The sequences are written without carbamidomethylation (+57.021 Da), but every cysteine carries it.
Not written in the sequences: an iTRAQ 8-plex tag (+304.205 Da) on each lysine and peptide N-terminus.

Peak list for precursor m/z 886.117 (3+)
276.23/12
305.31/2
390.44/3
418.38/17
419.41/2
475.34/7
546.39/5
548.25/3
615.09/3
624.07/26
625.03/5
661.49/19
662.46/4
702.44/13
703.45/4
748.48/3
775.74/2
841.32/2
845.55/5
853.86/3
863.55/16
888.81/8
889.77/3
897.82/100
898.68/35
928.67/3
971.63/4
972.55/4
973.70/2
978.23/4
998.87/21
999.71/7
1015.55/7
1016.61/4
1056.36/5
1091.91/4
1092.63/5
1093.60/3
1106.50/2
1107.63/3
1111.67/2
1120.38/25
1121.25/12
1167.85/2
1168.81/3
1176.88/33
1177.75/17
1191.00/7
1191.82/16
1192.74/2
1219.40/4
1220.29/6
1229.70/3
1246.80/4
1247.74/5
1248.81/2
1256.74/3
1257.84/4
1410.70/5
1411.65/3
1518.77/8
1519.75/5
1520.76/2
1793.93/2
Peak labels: 276.23: y2 | 390.44: a1 | 418.38: b1 | 419.41: b1 13C | 475.34: b2 | 546.39: b3 | 624.07: y11^2 | 661.49: b4 | 662.46: b4 13C | 702.44: y6 | 703.45: y6 13C | 748.48: b5 | 775.74: y14^2 | 845.55: b6-H2O | 863.55: b6 | 888.81: y16-H2O^2 or y16-NH3^2 | 897.82: y16^2 | 978.23: b16^2 | 998.87: y18^2 | 1015.55: y9-NH3 | 1016.61: y9-NH3 13C | 1107.63: b8 | 1120.38: y21^2 | 1229.70: y11-NH3 | 1246.80: y11 | 1410.70: b11 | 1411.65: b11 13C | 1793.93: y16
Peptide call: LGADSDPFSTDTLSSRPLSETR
Assignment confidence: strong
Modifications: only the fixed ones
Calculated mass: 2655.3295 Da
Backbone bonds with an ion: 10 of 21
Observed mass: 2655.329 Da
Order not shown by the fragments: P7-F8, S9-D11, T12-R16, P17-E20, T21-R22

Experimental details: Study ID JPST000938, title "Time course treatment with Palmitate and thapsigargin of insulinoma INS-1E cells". The biological material was derived from Rattus rattus. Recorded for this sample: material: INS-1E insulinoma cells; strain: INS-1E. Protease: trypsin. MS/MS on LTQ Orbitrap Velos, fragmentation by CID. Low-resolution MS/MS; allow 0.5 m/z on fragment masses.